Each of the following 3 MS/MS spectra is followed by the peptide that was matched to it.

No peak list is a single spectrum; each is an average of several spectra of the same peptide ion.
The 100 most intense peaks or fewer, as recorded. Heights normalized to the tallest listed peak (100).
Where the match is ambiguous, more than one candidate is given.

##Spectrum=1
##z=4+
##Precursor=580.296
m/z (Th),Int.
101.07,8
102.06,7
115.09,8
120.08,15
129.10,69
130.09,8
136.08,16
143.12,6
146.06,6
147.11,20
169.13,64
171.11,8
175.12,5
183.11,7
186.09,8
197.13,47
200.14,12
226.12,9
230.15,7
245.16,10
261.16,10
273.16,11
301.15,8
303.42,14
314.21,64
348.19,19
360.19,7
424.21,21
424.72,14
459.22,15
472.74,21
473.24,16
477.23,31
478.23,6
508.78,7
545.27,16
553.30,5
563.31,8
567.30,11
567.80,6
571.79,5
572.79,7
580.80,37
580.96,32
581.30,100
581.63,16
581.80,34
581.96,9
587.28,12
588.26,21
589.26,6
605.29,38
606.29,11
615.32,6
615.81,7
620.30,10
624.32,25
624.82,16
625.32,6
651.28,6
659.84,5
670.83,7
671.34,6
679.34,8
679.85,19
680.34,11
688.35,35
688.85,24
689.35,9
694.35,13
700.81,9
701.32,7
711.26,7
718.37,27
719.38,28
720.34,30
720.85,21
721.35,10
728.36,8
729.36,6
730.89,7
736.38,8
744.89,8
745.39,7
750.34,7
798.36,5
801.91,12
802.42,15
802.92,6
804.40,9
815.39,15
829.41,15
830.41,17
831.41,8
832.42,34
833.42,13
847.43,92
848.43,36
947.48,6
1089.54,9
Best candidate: KN[Deamidated]ADKWLSSVN[Deamidated]AGLNLQESNK [95%]
Chemical formula: C99H160N28O36 | Monoisotopic mass: 2317.1550 Da | Matched intensity: 25%
Fragment assignments:
y1 +K: 147.11
y2 +N: 261.16
y3 +S: 348.19
y4 +E: 477.23
y5 +Q: 605.29
y6 +L: 718.37
y7 +N: 832.42
b8^2: 472.74
y1-H2O: 129.10
y1-NH3: 130.09
y4-H2O: 459.22
y5-H2O: 587.28
y5-NH3: 588.26
y7-NH3: 815.39
b2-H2O: 226.12
immonium Q: 101.07
immonium E: 102.06
b8^2 M+1: 473.24
y4 M+1: 478.23
y5-NH3 M+1: 589.26
y5 M+1: 606.29
y7 M+1: 833.42

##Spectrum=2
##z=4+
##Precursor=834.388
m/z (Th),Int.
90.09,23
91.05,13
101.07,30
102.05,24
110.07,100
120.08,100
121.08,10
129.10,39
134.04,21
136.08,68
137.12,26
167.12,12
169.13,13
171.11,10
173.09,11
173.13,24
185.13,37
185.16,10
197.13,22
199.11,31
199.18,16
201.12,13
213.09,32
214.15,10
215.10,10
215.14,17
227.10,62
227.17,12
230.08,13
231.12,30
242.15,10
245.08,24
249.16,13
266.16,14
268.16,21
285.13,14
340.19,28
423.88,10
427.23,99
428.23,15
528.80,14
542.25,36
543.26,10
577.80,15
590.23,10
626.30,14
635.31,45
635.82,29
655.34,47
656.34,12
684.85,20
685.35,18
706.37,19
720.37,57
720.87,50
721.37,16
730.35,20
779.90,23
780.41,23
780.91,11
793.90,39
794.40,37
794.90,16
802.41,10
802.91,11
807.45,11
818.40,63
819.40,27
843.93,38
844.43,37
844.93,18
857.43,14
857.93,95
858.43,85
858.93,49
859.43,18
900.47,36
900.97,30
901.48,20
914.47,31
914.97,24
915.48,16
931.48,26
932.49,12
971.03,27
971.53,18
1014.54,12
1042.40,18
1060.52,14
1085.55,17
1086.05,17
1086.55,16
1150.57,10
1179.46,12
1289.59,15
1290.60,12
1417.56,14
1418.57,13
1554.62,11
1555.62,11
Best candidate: KHFESTPDTPEIIATIHGEGYRFC[Carbamidomethyl]GDLED [90%]
Chemical formula: C146H216N38O50S | Monoisotopic mass: 3333.5248 Da | Matched intensity: 18% | Protein: Aerobic respiration control protein ArcA (arcA, P0A9Q1) | Species: Escherichia coli
Fragment assignments:
y1 +D: 134.04
y12: 1417.56
y13 +H: 1554.62
b2 +KH: 266.16
b6: 730.35
y2-H2O: 245.08
internal PEI: 340.19
immonium E: 102.05
immonium H: 110.07
immonium F: 120.08
immonium Y: 136.08
immonium F M+1: 121.08
y12 M+1: 1418.57
y13 M+1: 1555.62

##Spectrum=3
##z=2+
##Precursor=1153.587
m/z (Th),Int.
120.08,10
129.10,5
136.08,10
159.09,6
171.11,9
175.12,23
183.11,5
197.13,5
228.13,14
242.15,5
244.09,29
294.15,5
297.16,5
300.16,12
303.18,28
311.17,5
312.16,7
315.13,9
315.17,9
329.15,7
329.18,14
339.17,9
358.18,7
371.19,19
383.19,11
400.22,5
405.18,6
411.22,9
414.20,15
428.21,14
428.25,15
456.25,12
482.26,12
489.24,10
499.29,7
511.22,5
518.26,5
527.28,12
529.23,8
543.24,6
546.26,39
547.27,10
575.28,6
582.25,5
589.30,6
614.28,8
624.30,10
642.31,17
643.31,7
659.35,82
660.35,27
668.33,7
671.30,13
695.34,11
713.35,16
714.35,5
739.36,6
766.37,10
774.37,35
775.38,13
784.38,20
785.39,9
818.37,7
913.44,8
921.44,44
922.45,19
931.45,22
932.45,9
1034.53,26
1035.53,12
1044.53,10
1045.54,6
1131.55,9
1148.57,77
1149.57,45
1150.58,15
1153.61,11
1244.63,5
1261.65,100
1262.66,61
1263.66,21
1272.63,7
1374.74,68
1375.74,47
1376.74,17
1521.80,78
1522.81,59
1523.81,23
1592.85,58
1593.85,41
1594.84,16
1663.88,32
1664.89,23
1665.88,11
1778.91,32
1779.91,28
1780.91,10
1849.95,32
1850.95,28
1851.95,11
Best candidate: LGGEVADAAFIIN[Deamidated]LFDLGGEQR [99%]
Chemical formula: C103H160N26O34 | Monoisotopic mass: 2305.1590 Da | Matched intensity: 37% | Protein: Adenine phosphoribosyltransferase (apt, P69503) | Species: Escherichia coli
Fragment assignments:
y1 +R: 175.12
y2 +Q: 303.18
y4 +GE: 489.24
y5 +G: 546.26
y6 +L: 659.35
y7 +D: 774.37
y8 +F: 921.44
y9 +L: 1034.53
b2 +LG: 171.11
b3 +G: 228.13
b5 +EV: 456.25
b6 +A: 527.28
b7 +D: 642.31
b8 +A: 713.35
b9 +A: 784.38
b10 +F: 931.45
b11 +I: 1044.53
y10-H2O: 1131.55
y11-H2O: 1244.63
b4-H2O: 339.17
b7-H2O: 624.30
b8-H2O: 695.34
b9-H2O: 766.37
b10-H2O: 913.44
a5: 428.25
a6: 499.29
internal GGE: 244.09
internal EVA: 300.16
internal GEQ: 315.13
internal ADAA: 329.15
internal DAAF: 405.18
immonium F: 120.08
y5 M+1: 547.27
b7 M+1: 643.31
y6 M+1: 660.35
b8 M+1: 714.35
y7 M+1: 775.38
b9 M+1: 785.39
y8 M+1: 922.45
b10 M+1: 932.45
y9 M+1: 1035.53
b11 M+1: 1045.54

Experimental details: Origin (species): Escherichia coli. Fragmentation technique: HCD.